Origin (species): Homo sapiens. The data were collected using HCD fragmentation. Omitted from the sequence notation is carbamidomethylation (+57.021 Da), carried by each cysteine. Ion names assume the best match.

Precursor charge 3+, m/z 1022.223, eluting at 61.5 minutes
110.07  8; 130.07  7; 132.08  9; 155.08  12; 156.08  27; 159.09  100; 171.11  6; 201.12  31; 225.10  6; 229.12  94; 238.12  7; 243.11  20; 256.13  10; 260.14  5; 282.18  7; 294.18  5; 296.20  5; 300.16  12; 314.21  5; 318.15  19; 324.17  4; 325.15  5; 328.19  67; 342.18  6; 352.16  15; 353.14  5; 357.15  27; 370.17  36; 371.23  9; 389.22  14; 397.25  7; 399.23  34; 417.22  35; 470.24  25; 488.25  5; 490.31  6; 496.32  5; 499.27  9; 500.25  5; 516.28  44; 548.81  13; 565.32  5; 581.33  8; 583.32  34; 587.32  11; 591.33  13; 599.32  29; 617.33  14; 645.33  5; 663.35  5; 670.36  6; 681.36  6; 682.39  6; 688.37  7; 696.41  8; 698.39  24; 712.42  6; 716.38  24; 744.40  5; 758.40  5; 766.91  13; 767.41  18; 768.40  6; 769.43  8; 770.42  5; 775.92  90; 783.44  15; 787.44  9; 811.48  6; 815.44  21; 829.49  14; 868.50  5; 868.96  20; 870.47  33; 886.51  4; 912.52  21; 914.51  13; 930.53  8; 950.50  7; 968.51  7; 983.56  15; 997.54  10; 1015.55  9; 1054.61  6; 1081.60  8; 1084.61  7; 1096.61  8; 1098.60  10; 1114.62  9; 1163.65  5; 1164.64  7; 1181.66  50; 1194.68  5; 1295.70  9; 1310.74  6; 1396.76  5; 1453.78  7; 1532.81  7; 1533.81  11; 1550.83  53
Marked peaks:
ion	m/z
y1 +H	156.08
y2 +S	243.11
y3 +N	357.15
y4 +L	470.24
y5 +L	583.32
y6 +I	696.41
y7 +S	783.44
y8 +S	870.47
y9 +L	983.56
y10 +T	1084.61
y11 +P	1181.66
y11++	591.33
y12 +N	1295.70
y13 +T	1396.76
y14 +G	1453.78
y15 +P	1550.83
y15++	775.92
y16++ +W	868.96
b2 +VE	229.12
b3 +V	328.19
b4 +A	399.23
b8	815.44
b9 +V	914.51
b10 +T	1015.55
b11 +V	1114.62
y2-H2O	225.10
y5-H2O	565.32
y11-H2O	1163.65
y11-NH3	1164.64
y15-H2O	1532.81
y15-NH3	1533.81
y15-H2O++	766.91
y15-NH3++	767.41
b10-H2O	997.54
b11-H2O	1096.61
b13-H2O	1310.74
a2	201.12
a4	371.23
a8	787.44
a9	886.51
int PG	155.08
int VA	171.11
int PGT-H2O	238.12
int PGT	256.13
int TVL-H2O	296.20
int EVA	300.16
int TVL	314.21
int PGY	318.15
int PGTN	370.17
int PGYV	417.22
int PGYVV	516.28
int PGYVVT	617.33
imm H	110.07
imm W	159.09
Candidates:
1. VEVAPGYVVTVLTWPGTNPTLSSILLNSH (secure)
Modifications: none
Chemical formula: C141H222N34O42
Explained intensity: 75%
Backbone bonds with an ion: 23 of 28
From protein: Aminoacylase-1 (ACY1, Q03154)
Residues: 52-80
Observed mass: 3063.647 Da
Residues the ladder does not order: V1-E2, P5-V8, L12-T13